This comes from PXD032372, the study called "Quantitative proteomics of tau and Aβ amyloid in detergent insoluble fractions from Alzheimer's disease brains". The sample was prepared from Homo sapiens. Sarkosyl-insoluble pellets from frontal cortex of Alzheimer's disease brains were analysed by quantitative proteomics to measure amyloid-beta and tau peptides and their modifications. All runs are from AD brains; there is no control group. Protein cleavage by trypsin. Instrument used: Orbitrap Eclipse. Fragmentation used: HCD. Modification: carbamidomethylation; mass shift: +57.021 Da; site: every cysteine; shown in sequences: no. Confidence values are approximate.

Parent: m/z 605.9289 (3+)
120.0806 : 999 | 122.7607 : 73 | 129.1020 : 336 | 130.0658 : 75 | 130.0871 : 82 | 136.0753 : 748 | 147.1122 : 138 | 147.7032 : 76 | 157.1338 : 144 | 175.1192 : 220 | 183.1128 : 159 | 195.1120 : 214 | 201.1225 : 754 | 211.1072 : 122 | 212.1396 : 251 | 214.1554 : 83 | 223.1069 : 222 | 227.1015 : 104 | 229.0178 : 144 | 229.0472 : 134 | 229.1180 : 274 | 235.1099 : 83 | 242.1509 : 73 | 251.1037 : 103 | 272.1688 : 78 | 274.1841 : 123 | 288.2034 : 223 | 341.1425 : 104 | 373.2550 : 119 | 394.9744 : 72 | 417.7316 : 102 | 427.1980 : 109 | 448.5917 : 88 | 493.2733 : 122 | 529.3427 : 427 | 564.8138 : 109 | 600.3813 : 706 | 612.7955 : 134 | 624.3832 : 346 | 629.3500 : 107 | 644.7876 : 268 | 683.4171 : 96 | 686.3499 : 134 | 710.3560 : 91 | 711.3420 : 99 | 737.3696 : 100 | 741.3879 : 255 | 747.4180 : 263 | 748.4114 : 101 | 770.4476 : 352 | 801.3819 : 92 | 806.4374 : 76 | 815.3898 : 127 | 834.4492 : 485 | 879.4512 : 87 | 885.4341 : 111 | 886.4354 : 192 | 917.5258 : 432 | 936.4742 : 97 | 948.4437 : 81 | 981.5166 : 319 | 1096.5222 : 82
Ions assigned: 120.0806 (imm. F) | 136.0753 (imm. Y) | 644.7876 (y10 2+) | 288.2034 (y2) | 223.1069 (a2) | 175.1192 (y1) | 612.7955 (y10-CH4SO 2+) | 251.1037 (b2) | 737.3696 (y6-CH4SO) | 801.3819 (y6) | 948.4437 (y7)
Possible sequences:
1) YSYNPDQFHNM[Oxidation]DLR, 0.90
Formula: C79H110N22O26S | Cleavages seen: 6 of 13 | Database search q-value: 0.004 | Protein's organism: Homo sapiens | Neutral mass: 1814.765 Da
Likely also present: EVFSM[Oxidation]AGVVVR, 2+, precursor 605.31. Ions: 229.1180 (b2) | 373.2550 (y3) | 600.3813 (y6) | 747.4180 (y7) | 834.4492 (y8) | 981.5166 (y9)